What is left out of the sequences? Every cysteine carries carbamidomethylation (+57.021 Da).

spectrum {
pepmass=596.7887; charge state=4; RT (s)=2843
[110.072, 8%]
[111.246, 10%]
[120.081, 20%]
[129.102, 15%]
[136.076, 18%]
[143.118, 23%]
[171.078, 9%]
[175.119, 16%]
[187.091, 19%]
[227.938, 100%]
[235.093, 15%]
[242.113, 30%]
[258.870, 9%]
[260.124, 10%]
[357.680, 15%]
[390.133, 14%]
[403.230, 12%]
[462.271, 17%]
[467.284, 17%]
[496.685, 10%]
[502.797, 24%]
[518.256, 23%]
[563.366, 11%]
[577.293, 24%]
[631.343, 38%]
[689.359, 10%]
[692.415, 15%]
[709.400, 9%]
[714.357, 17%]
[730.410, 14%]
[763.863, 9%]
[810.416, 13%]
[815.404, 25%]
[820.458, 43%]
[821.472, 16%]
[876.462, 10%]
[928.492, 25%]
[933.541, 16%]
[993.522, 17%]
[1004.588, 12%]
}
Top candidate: MMEEIMKYEASILTHDSSIR
Probability: 0.90
Modified residues: none
Elemental formula: C101H166N26O34S3
Calculated monoisotopic mass: 2383.1222 Da
Share of listed intensity explained: 27%
Fragment assignments:
- y1, 175.119
- y4, 462.271
- y5, 577.293
- y6, 714.357
- y6^2+, 357.680
- y7, 815.404
- y8, 928.492
- y14^2+, 810.416
- a2, 235.093
- int. MEE, 390.133
- imm. H, 110.072
- imm. Y, 136.076

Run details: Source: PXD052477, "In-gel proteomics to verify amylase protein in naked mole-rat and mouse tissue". Organisms in this study: Mus musculus and Heterocephalus glaber. Sample conditions: extract: in-gel tryptic digest. Enzymatic digestion was performed using trypsin. Precursors were fragmented using HCD; instrument: Orbitrap Exploris 480.